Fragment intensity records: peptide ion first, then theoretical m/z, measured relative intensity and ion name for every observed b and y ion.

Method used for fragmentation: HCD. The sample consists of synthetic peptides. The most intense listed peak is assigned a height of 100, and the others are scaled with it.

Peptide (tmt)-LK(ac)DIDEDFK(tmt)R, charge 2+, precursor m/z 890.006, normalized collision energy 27
175.119 -- 28 (y1)
343.254 -- 36 (b1)
462.261 -- 8 (y5++)
513.360 -- 23 (b2)
532.377 -- 4 (y2)
576.317 -- 26 (y7++)
628.387 -- 79 (b3)
679.445 -- 100 (y3)
718.883 -- 10 (y9++)
741.471 -- 13 (b4)
794.472 -- 22 (y4)
802.950 -- 14 (b9++)
856.498 -- 88 (b5)
923.515 -- 76 (y5)
985.540 -- 12 (b6)
1038.542 -- 13 (y6)
1100.567 -- 68 (b7)
1151.626 -- 46 (y7)
1266.653 -- 15 (y8)
1436.758 -- 17 (y9)
1604.894 -- 11 (b9)

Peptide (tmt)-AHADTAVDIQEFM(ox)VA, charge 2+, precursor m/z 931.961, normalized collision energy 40
189.123 -- 1 (y2)
301.207 -- 17 (b1)
336.159 -- 2 (y3)
438.266 -- 23 (b2)
448.245 -- 11 (b7++)
505.759 -- 100 (b8++)
509.303 -- 14 (b3)
562.301 -- 3 (b9++)
624.330 -- 32 (b4)
626.330 -- 2 (b10++)
690.852 -- 2 (b11++)
725.378 -- 17 (b5)
796.415 -- 28 (b6)
895.484 -- 13 (b7)
1010.510 -- 48 (b8)
1123.594 -- 8 (b9)
1251.653 -- 2 (b10)

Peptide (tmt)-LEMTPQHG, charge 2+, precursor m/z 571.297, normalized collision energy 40
213.098 -- 100 (y2)
343.254 -- 22 (b1)
438.210 -- 13 (y4)
472.297 -- 71 (b2)
539.257 -- 2 (y5)
603.337 -- 75 (b3)
704.385 -- 95 (b4)
801.438 -- 4 (b5)
929.496 -- 25 (b6)

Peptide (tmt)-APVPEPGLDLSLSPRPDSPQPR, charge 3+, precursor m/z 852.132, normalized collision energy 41
175.119 -- 11 (y1)
272.172 -- 15 (y2)
301.207 -- 72 (b1)
398.260 -- 21 (b2)
400.230 -- 1 (y3)
497.328 -- 42 (b3)
525.278 -- 4 (y9++)
568.794 -- 3 (y10++)
584.315 -- 100 (y5)
625.336 -- 2 (y11++)
668.852 -- 4 (y12++)
699.342 -- 2 (y6)
723.424 -- 31 (b5)
725.394 -- 38 (y13++)
782.908 -- 3 (y14++)
796.395 -- 19 (y7)
839.450 -- 2 (y15++)
867.960 -- 4 (y16++)
877.498 -- 5 (b7)
916.487 -- 29 (y17++)
981.008 -- 1 (y18++)
986.041 -- 3 (b17++)
1029.534 -- 16 (y19++)
1049.549 -- 2 (y9)
1079.069 -- 2 (y20++)
1105.609 -- 5 (b9)
1127.595 -- 7 (y21++)
1136.581 -- 1 (y10)
1190.639 -- 2 (b21++)
1249.665 -- 6 (y11)
1336.697 -- 1 (y12)
1449.781 -- 2 (y13)

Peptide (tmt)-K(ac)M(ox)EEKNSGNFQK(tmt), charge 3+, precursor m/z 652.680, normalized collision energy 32
326.205 -- 10 (y3++)
376.276 -- 92 (y1)
467.249 -- 36 (b5++)
504.334 -- 100 (y2)
524.271 -- 33 (b6++)
567.787 -- 29 (b7++)
596.297 -- 17 (b8++)
651.403 -- 88 (y3)
726.853 -- 17 (b10++)
765.446 -- 36 (y4)
822.467 -- 68 (y5)
909.499 -- 32 (y6)
1023.542 -- 24 (y7)

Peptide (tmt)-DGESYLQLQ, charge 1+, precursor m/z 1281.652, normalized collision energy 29
147.076 -- 2 (y1)
260.160 -- 3 (y2)
345.197 -- 33 (b1)
388.219 -- 2 (y3)
402.219 -- 4 (b2)
531.261 -- 22 (b3)
618.293 -- 20 (b4)
751.398 -- 1 (y6)
781.357 -- 48 (b5)
894.441 -- 60 (b6)
937.463 -- 3 (y8)
1022.499 -- 100 (b7)
1135.583 -- 65 (b8)

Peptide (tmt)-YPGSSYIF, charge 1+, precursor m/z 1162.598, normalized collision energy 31
279.170 -- 2 (y2)
393.234 -- 100 (b1)
490.286 -- 5 (b2)
547.308 -- 11 (b3)
634.340 -- 19 (b4)
721.372 -- 36 (b5)
770.372 -- 52 (y7)
884.435 -- 57 (b6)
997.519 -- 33 (b7)

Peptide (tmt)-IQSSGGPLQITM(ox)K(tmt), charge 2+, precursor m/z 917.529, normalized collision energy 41
343.254 -- 100 (b1)
376.276 -- 66 (y1)
471.313 -- 79 (b2)
558.345 -- 38 (b3)
624.359 -- 6 (y3)
645.377 -- 31 (b4)
702.398 -- 31 (b5)
759.420 -- 71 (b6)
856.473 -- 10 (b7)
969.557 -- 29 (b8)
1097.615 -- 35 (b9)
1210.699 -- 8 (b10)
1311.747 -- 3 (b11)

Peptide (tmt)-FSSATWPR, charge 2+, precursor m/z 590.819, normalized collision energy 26
175.119 -- 37 (y1)
272.172 -- 34 (y2)
377.239 -- 38 (b1)
458.251 -- 13 (y3)
464.271 -- 12 (b2)
551.303 -- 9 (b3)
559.299 -- 8 (y4)
622.340 -- 21 (b4)
630.336 -- 9 (y5)
717.368 -- 11 (y6)
723.387 -- 88 (b5)
804.400 -- 57 (y7)
909.467 -- 100 (b6)
1006.520 -- 12 (b7)

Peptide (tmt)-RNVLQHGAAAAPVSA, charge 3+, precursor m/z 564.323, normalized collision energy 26
177.087 -- 21 (y2)
373.208 -- 9 (y4)
444.245 -- 1 (y5)
489.296 -- 1 (b6++)
553.325 -- 2 (b8++)
588.844 -- 5 (b9++)
624.362 -- 17 (b10++)
659.881 -- 100 (b11++)
708.407 -- 5 (b12++)
757.941 -- 32 (b13++)